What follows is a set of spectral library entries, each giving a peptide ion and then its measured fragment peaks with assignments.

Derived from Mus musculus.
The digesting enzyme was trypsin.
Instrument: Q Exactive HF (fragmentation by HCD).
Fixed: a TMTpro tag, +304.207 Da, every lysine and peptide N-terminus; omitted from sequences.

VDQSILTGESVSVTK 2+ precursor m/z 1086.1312
BEGIN PEAKS
144.474(1095)
154.711(926)
161.550(1156)
191.321(1002)
241.327(1356)
242.958(895)
275.871(956)
304.283(987)
305.216(4568) "cleaved tag"
308.822(1083)
354.769(5670)
356.917(1191)
364.034(1330)
388.291(1218)
390.098(1036)
404.285(6426) "b1"
451.322(8848) "y1"
513.242(1031)
519.313(9802) "b2"
552.371(9292) "y2"
614.892(1097)
647.372(4076) "b3"
651.442(1539) "y3"
698.730(1056)
723.534(1150)
727.576(1281)
734.408(7458) "b4"
738.473(4609) "y4"
794.722(1269)
795.346(1383)
819.496(3743) "a5"
829.479(1401) "b5-H2O"
835.167(1177)
837.543(1562) "y5"
847.490(8840) "b5"
901.390(1416)
924.574(2276) "y6"
960.575(9999) "b6"
1071.643(1388)
1100.253(1429)
1110.640(4130) "y8"
1134.915(1576)
1199.952(1619)
1211.687(4214) "y9"
1324.771(1428) "y10"
1334.721(1841) "b10"
1419.110(5661)
1589.618(1274)
1994.600(1280)
2002.277(1289)
2016.127(1577)
END PEAKS
Confidence in the match: 0.99